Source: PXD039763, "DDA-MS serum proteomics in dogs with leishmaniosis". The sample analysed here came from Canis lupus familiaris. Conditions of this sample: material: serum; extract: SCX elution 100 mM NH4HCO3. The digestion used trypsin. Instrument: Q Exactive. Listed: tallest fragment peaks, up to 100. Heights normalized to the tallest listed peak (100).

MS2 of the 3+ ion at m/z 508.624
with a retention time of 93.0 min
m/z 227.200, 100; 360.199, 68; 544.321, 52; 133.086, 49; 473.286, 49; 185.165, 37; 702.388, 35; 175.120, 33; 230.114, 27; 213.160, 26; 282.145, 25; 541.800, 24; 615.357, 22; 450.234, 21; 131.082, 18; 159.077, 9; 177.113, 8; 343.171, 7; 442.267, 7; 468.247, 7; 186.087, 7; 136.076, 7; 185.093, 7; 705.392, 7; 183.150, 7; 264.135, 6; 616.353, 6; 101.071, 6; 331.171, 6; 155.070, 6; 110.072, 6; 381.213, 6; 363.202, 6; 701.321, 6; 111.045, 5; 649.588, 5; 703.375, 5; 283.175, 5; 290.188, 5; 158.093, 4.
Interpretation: VLTQPPSVSAALGQR
Conf.: 0.99
Modifications: none
Bond coverage: 8 of 14
Observed mass: 1522.850 Da
Order not shown by the fragments: V1-L2, T3-Q4, P5-V8, G13-Q14
Peak identities: immonium Q at 101.071; internal SA-CO at 131.082; y1-NH3 at 158.093; internal SA at 159.077; y1 at 175.120; internal PS at 185.093; a2 at 185.165; internal GQ at 186.087; b2 at 213.160; internal TQ at 230.114; internal PPS-H2O at 264.135; internal PPS at 282.145; y3-NH3 at 343.171; y3 at 360.199; internal PPSV at 381.213; b4 at 442.267; internal PPSVS at 468.247; y4 at 473.286; y11^2 at 541.800; y5 at 544.321; y6 at 615.357; y7 at 702.388; b7-H2O at 705.392